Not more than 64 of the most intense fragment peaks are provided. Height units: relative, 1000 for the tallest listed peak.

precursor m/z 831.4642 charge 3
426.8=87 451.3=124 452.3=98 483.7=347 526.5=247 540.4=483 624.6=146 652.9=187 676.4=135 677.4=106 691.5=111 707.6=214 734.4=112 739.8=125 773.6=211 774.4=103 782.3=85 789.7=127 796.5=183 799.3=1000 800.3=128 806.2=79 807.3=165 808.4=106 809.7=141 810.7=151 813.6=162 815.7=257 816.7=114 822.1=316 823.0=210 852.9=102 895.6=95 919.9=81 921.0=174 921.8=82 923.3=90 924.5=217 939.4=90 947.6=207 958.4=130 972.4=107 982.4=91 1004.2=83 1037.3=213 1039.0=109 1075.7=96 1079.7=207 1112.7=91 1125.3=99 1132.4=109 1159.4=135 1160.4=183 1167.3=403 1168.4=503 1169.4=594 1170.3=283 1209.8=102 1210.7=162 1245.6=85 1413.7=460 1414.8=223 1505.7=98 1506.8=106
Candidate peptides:
* [+304.2071]-DK[+304.2071]NIPAGLQSMNQALQR, probability 0.99
Mods: a TMTpro tag on the N-terminus and a TMTpro tag on K2
Chemical formula: C94[13C]14H184N28[15N]4O32S
Calculated mass: 2491.3826 Da
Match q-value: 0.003
Species: Homo sapiens
Assigned peaks:
- 426.8: b2²⁺
- 483.7: b3²⁺
- 540.4: b4²⁺
- 624.6: b6²⁺
- 652.9: b7²⁺
- 707.6: y13²⁺
- 773.6: b9²⁺
- 947.6: y8
- 1037.3: y16²⁺
- 1039.0: b14²⁺
- 1075.7: y9
- 1079.7: b4
- 1245.6: y11
- 1413.7: y13
- 1414.8: y13+i

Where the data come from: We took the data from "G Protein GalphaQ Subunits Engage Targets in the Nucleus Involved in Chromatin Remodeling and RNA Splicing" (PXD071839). In terms of species, the sample is from Homo sapiens. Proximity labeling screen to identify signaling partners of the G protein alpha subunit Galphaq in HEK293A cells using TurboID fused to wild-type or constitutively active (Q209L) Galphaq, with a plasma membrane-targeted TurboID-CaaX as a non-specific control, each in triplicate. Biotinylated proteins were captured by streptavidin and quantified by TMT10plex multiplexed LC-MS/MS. Sample details: strain: HEK293A; material: cells; extract: streptavidin pulldown of biotinylated proteins; multiplexed conditions: Galphaq(Q209L)-TurboID, Galphaq(wild type)-TurboID, TurboID-CaaX control. Digestion enzyme: trypsin. Data were collected with CID fragmentation on Orbitrap Fusion. MS2 resolution: low (0.5 m/z tolerance).